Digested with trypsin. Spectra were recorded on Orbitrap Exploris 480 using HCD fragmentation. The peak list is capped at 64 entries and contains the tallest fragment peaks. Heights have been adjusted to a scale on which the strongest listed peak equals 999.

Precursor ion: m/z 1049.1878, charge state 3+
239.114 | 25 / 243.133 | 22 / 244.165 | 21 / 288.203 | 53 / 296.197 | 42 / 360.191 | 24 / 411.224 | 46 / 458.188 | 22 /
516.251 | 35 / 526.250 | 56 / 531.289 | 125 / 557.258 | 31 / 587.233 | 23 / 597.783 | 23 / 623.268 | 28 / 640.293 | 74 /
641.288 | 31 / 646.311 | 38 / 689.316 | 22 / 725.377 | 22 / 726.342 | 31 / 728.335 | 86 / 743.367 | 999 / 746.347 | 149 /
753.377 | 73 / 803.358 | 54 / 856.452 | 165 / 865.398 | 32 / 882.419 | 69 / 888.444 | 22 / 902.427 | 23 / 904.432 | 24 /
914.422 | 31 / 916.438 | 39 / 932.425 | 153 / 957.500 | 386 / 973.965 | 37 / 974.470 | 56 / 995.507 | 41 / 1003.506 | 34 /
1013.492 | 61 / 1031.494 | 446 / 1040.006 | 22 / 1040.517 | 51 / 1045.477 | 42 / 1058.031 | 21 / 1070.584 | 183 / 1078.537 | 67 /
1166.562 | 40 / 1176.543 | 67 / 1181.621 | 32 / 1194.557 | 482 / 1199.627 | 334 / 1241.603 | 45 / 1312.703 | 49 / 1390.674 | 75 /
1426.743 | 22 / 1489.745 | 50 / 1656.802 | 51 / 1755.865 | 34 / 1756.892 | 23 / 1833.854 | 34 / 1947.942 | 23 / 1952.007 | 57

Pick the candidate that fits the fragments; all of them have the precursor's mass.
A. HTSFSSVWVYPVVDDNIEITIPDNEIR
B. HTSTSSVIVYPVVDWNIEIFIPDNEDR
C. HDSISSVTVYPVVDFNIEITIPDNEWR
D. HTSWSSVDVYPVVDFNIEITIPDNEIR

Option A. Matched b and y ions stand at 25 for A, 1 for B, 1 for C and 13 for D.

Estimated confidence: almost certain, 99%
Peaks accounted for: y6 = 743.367 | b10 = 1194.557 | b9 = 1031.494 | y8 = 957.500 | y10 = 1199.627 | y9 = 1070.584 | y7 = 856.452 | b8 = 932.425 | b7 = 746.347 | y4 = 531.289 | b7-H2O = 728.335 | b12 = 1390.674 | internal-PVVDDN = 640.293 | b10-H2O = 1176.543 | b9-H2O = 1013.492 | y17 = 1952.007 | internal-PVVDD = 526.250 | b17^2+i = 974.470 | y2 = 288.203 | y14 = 1656.802 | b13 = 1489.745 | y11 = 1312.703 | internal-PVVD = 411.224 | internal-PVV = 296.197 | a10 = 1166.562 | y5 = 646.311 | b17^2 = 973.965 | b9^2 = 516.251 | b16 = 1833.854 | y15 = 1755.865 | y26^3 = 1003.506 | y10-H2O = 1181.621 | b8-H2O = 914.422 | y6-NH3 = 726.342 | b2 = 239.114 | internal-VYP = 360.191 | a8 = 904.432 | b10^2 = 597.783 | internal-IE = 243.133 | internal-DDNI = 458.188 | y12 = 1426.743 | y18^2 = 1058.031